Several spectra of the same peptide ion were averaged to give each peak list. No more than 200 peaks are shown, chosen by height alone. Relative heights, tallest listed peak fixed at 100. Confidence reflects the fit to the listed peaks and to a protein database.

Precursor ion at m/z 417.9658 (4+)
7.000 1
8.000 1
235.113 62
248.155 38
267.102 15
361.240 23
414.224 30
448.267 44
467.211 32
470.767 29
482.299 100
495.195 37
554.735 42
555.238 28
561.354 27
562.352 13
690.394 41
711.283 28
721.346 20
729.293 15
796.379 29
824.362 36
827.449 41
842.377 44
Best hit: PHMESFLHEISLTK - 99%
Molecular formula: C75H117N19O22S
Calculated monoisotopic mass: 1667.8341 Da
Share of listed intensity explained: 81%
Order not shown by the fragments: P1-H2, M3-E4, S5-F6, T13-K14
What each peak is: 235.113: b2+; 248.155: y2+; 267.102: HE internal; 361.240: y3+; 414.224: y7++; 448.267: y4+; 467.211: HEIS internal; 470.767: y8++; 495.195: b4+; 554.735: b9++; 555.238: b9++ 13C; 561.354: y5+; 562.352: y5+ 13C; 690.394: y6+; 711.283: b6-H2O+; 729.293: b6+; 824.362: b7-H2O+; 827.449: y7+; 842.377: b7+

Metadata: Organism of origin: Zea mays. The spectra were recorded with CID fragmentation.